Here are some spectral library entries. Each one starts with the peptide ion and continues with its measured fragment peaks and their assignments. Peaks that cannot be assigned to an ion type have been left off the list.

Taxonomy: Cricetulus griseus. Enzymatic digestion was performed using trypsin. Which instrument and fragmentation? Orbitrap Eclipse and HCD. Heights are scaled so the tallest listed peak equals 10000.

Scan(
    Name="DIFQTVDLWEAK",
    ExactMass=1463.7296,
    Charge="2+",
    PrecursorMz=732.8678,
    moz=np.array([159.0918, 200.1399, 201.1228, 218.1494, 229.1176, 276.1334, 329.1835, 347.1911, 359.1725, 376.1863, 377.1805, 429.2312, 533.2711, 536.2764, 544.2422, 609.8137, 610.3013, 646.3569, 744.3599, 761.3805, 860.4462, 943.4945, 961.4960, 1071.5507, 1072.5249, 1089.5547, 1236.6190]),
    int=np.array([630, 377, 10000, 1703, 4065, 3748, 779, 1097, 653, 764, 521, 446, 2096, 1148, 409, 805, 1155, 1603, 458, 3445, 3257, 804, 8979, 670, 2532, 2418, 2118]),
    ion=["imm. W", "y2-H2O", "a2", "y2", "b2", "int. FQ", "y3-H2O", "y3", "int. FQT-H2O", "b3", "int. FQT", "int. TVDL", "y4", "y9-H2O++", "int. DLWE", "y10-H2O++", "y10-NH3++", "y5", "y6-NH3", "y6", "y7", "y8-H2O", "y8", "y9-H2O", "y9-NH3", "y9", "y10"]
)
Match probability: 0.99

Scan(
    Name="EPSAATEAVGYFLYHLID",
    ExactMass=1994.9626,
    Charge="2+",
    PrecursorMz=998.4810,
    moz=np.array([199.1082, 209.0924, 230.1133, 296.1241, 302.1342, 327.1660, 367.1608, 414.2131, 438.1965, 456.2074, 497.2723, 539.2414, 660.3301, 668.2804, 739.3244, 773.4113, 920.4785, 1140.5586, 1239.6320, 1310.6848, 1439.7211, 1540.7683, 1611.8060]),
    int=np.array([1558, 1130, 1271, 4167, 1677, 1635, 10000, 1798, 5342, 1685, 4349, 3493, 1919, 1460, 3147, 1502, 1944, 5279, 3772, 3516, 3146, 4054, 2063]),
    ion=["a2", "b2-H2O", "int. SAA", "b3-H2O", "int. ATE", "int. PSAA", "b4-H2O", "int. LYH", "b5-H2O", "b5", "y4", "b6-H2O", "y5", "b7-H2O", "b8-H2O", "y6", "y7", "y9", "y10", "y11", "y12", "y13", "y14"]
)
Match probability: 0.99

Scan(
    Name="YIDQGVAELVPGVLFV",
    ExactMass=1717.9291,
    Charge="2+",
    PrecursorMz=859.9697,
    moz=np.array([155.0813, 201.0871, 233.1644, 254.1491, 261.1600, 265.1534, 367.2333, 392.1827, 400.1812, 514.3029, 520.2415, 577.2520, 631.3801, 676.3299, 730.4451, 747.3559, 876.4087, 961.4948, 971.4881, 972.4714, 989.4861, 1070.5350, 1088.5570, 1242.6400, 1341.7067]),
    int=np.array([4309, 839, 3059, 10000, 2156, 5620, 5410, 697, 1025, 3828, 565, 735, 9985, 1713, 1249, 618, 2230, 820, 762, 804, 4863, 1047, 5283, 1309, 1013]),
    ion=["int. PG", "int. AE", "int. LF-CO", "int. VPG", "int. LF", "y2", "int. LVPG", "b3", "int. DQGV", "int. PGVLF", "b4", "b5", "y6", "b6", "y7", "b7", "b8", "a9", "b9-H2O", "b9-NH3", "b9", "b10-H2O", "b10", "b12", "b13"]
)
Match probability: 0.99